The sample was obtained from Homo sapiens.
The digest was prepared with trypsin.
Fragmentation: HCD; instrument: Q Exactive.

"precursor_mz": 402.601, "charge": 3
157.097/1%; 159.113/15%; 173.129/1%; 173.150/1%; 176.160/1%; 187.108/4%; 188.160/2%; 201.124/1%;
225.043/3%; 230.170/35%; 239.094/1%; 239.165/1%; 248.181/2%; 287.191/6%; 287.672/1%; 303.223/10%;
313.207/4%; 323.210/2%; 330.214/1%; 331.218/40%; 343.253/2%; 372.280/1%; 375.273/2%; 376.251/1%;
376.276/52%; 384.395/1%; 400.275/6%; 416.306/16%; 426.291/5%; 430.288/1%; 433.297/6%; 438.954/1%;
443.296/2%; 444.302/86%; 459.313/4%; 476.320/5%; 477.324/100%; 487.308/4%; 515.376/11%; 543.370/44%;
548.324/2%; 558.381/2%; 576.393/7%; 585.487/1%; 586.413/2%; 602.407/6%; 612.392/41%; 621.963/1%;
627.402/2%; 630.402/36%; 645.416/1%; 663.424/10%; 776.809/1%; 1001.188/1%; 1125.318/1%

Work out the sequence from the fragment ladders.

The precursor at m/z 402.601, charge 3+, has a neutral mass of 1204.781 Da.

y ions, from the C-terminus, starting at water plus a proton (19.018):
y1 376.276: +357.258 = K(+229.16)
y2 477.324: +101.048 = T
y3 576.393: +99.069 = V
y4 663.424: +87.031 = S
Going from the last y ion to the whole peptide (MH+): 542.36 = unidentified residues

b ions: N-terminus first, starting mass one proton (1.007):
b1 331.218: +330.211 = T with the terminal +229.16
b2 444.302: +113.084 = L/I
b3 543.370: +99.068 = V
b4 630.402: +87.032 = S
Interval from the last b ion to the full peptide (MH+ less H2O): 557.38 = unidentified residues

The match is [+229.1629]-TLVSVTK[+229.1629] (calculated mass 1204.780 Da). Caveat: nothing in these steps tells L from I.

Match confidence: very high, 98%
Fragment assignments:
- 376.276: y1 +K[+229.1629]
- 477.324: y2 +T
- 239.165: y2++
- 576.393: y3 +V
- 663.424: y4 +S
- 331.218: b1 +[+229.1629]-T
- 444.302: b2 +L
- 543.370: b3 +V
- 630.402: b4 +S
- 459.313: y2-H2O
- 558.381: y3-H2O
- 645.416: y4-H2O
- 323.210: y4-H2O++
- 426.291: b2-H2O
- 612.392: b4-H2O
- 303.223: a1
- 416.306: a2
- 515.376: a3
- 602.407: a4
- 159.113: int VS-CO
- 173.129: int VT-CO
- 187.108: int VS
- 201.124: int VT
- 230.170: cleaved tag